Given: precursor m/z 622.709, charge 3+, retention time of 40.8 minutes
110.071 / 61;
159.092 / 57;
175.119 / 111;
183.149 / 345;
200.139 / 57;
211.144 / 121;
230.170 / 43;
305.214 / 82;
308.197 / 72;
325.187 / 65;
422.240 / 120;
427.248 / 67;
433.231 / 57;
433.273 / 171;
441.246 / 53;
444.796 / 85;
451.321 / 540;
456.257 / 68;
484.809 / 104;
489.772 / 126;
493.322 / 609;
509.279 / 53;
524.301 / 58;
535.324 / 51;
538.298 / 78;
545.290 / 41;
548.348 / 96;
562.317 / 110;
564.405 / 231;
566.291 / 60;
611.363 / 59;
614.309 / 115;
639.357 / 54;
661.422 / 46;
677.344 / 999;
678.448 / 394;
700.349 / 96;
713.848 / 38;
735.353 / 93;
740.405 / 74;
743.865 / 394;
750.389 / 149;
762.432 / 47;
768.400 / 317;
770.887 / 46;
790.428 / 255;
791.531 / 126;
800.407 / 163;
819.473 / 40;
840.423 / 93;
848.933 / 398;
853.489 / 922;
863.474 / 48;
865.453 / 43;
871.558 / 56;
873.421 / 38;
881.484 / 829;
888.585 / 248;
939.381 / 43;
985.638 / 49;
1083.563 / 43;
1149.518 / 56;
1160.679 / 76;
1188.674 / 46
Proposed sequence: IEGRPGASLPPLNLK(+304.21)
Match probability: 99%
PTMs: a TMTpro tag on K15 | Matched intensity: 60% | Residues the ladder does not order: I1-R4, P5-S8
Annotation:
110.071 / 61 "?";
159.092 / 57 "?";
175.119 / 111 "?";
183.149 / 345 "internal LP-CO";
200.139 / 57 "?";
211.144 / 121 "internal LP";
230.170 / 43 "?";
305.214 / 82 "intact tag";
308.197 / 72 "internal LPP";
325.187 / 65 "internal PLN";
422.240 / 120 "internal PPLN";
427.248 / 67 "?";
433.231 / 57 "?";
433.273 / 171 "?";
441.246 / 53 "b(9)(2+)";
444.796 / 85 "y(5)(2+)";
451.321 / 540 "y(1)";
456.257 / 68 "b(4)";
484.809 / 104 "y(6)-NH3(2+)";
489.772 / 126 "b(10)(2+)";
493.322 / 609 "y(6)(2+)";
509.279 / 53 "?";
524.301 / 58 "?";
535.324 / 51 "internal PPLNL";
538.298 / 78 "b(11)(2+)";
545.290 / 41 "?";
548.348 / 96 "?";
562.317 / 110 "?";
564.405 / 231 "y(2)";
566.291 / 60 "?";
611.363 / 59 "?";
614.309 / 115 "?";
639.357 / 54 "?";
661.422 / 46 "y(3)-NH3";
677.344 / 999 "?";
678.448 / 394 "y(3)";
700.349 / 96 "?";
713.848 / 38 "?";
735.353 / 93 "?";
740.405 / 74 "a(8)";
743.865 / 394 "?";
750.389 / 149 "b(8)-H2O";
762.432 / 47 "?";
768.400 / 317 "b(8)";
770.887 / 46 "?";
790.428 / 255 "?";
791.531 / 126 "y(4)";
800.407 / 163 "?";
819.473 / 40 "?";
840.423 / 93 "?";
848.933 / 398 "?";
853.489 / 922 "a(9)";
863.474 / 48 "b(9)-H2O";
865.453 / 43 "?";
871.558 / 56 "y(5)-NH3";
873.421 / 38 "?";
881.484 / 829 "b(9)";
888.585 / 248 "y(5)";
939.381 / 43 "?";
985.638 / 49 "y(6)";
1083.563 / 43 "?";
1149.518 / 56 "?";
1160.679 / 76 "a(12)";
1188.674 / 46 "b(12)"

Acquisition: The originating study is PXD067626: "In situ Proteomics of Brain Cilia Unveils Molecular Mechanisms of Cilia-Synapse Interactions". Sample origin: Mus musculus. Recorded for this sample: extract: streptavidin-enriched biotinylated proteins; fraction: fraction 5. Peptides were generated by digestion with trypsin. The data were collected using HCD fragmentation.